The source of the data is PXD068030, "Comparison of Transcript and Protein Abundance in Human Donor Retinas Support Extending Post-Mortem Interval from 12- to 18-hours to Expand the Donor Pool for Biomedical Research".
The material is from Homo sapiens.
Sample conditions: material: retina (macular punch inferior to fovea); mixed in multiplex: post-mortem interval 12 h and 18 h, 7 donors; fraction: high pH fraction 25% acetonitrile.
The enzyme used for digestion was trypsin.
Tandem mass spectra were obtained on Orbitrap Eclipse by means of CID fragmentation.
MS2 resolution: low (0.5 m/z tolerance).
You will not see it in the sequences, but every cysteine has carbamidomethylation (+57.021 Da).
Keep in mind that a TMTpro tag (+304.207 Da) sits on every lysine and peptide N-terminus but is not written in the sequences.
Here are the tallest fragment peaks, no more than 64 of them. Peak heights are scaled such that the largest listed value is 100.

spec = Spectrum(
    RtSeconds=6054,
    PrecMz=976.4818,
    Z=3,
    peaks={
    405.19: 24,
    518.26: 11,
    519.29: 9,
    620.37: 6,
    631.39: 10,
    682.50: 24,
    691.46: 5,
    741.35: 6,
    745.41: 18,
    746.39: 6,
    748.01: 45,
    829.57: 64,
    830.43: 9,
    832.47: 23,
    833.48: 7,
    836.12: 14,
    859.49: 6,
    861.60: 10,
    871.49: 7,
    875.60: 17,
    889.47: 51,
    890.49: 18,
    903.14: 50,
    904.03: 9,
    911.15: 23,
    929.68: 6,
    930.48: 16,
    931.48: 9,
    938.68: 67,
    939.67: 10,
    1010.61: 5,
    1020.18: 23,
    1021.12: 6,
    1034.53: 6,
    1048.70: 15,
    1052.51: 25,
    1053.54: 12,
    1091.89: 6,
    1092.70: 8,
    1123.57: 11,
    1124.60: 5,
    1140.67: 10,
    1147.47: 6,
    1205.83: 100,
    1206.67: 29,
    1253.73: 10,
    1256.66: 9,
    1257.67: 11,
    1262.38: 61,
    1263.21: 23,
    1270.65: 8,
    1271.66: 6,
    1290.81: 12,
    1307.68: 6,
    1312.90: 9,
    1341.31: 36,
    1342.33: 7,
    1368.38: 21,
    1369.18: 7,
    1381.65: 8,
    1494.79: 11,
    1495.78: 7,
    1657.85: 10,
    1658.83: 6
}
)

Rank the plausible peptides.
{"DVTGPDEESFLYFAYGSNLLTER": "near certain, 99%"}

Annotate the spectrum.
b19²⁺ (1205.83), b14²⁺ (938.68), b12²⁺ (829.57), b20²⁺ (1262.38), y8 or b6 (889.47), b13²⁺ (903.14), b11²⁺ (748.01), y9 (1052.51), y3 (405.19), y17²⁺ or b15²⁺ (1020.18), y7 (832.47), b22-H2O²⁺ (1368.38), y6 (745.41), b16²⁺ (1048.70), y9 iso1 (1053.54), y10 (1123.57), b11 (1494.79), y4 (518.26), b12 (1657.85), y5 (631.39), b21²⁺ (1312.90), y11 (1270.65), b10 (1381.65), y7 iso1 (833.48), b11 iso1 (1495.78), b8 (1147.47), b17²⁺ (1091.89), y11 iso1 (1271.66), b3 (620.37), y9-H2O (1034.53), b12 iso1 (1658.83), b14-H2O²⁺ (929.68), y10 iso1 (1124.60), b10²⁺ (691.46)

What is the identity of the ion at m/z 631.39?
The ion y5 accounts for m/z 631.39: the last 5 residues (LLTER), charge 1+.

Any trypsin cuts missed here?
Missed cleavages: none.

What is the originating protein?
Gamma-glutamylcyclotransferase (GGCT, O75223), residues 8 to 30.

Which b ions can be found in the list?
b3, b8, b10, b11, b12, b13, b14, b16, b17, b19, b20 and b21.